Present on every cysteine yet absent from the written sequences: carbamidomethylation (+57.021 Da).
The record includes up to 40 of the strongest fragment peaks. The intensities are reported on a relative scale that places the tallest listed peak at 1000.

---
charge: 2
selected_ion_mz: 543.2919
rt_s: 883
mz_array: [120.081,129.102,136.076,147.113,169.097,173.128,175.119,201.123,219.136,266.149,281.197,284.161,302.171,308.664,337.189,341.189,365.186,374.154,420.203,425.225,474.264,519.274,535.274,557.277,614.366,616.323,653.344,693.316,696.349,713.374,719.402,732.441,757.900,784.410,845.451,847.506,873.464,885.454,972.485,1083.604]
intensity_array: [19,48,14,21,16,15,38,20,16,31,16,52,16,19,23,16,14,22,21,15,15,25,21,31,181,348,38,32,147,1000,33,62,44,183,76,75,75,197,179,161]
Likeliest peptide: ISTAPPVMNR
Match confidence: almost certain, 99%
Modifications: none; Elemental formula: C46H80N14O14S; Matched intensity: 68%; Bonds covered: 8 of 9; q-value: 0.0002; Measured neutral mass: 1084.569 Da; Order not fixed by the main ion series: M8-N9
Fragment annotation: 175.119: y1+ | 420.203: y3+ | 519.274: y4+ | 616.323: y5+ | 308.664: y5++ | 713.374: y6+ | 784.410: y7+ | 885.454: y8+ | 972.485: y9+ | 201.123: b2+ | 302.171: b3+ | 696.349: y6-NH3+ | 284.161: b3-H2O+ | 173.128: a2+ | 169.097: int(AP) | 266.149: int(APP)

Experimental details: Source species: Chlamydomonas reinhardtii. Conditions of this sample: material: cells, membrane-enriched pellet; treatment: UV-B; time: 16 h; medium: High Salt Medium. The proteins had been digested by trypsin. Analysis was carried out on Q Exactive HF.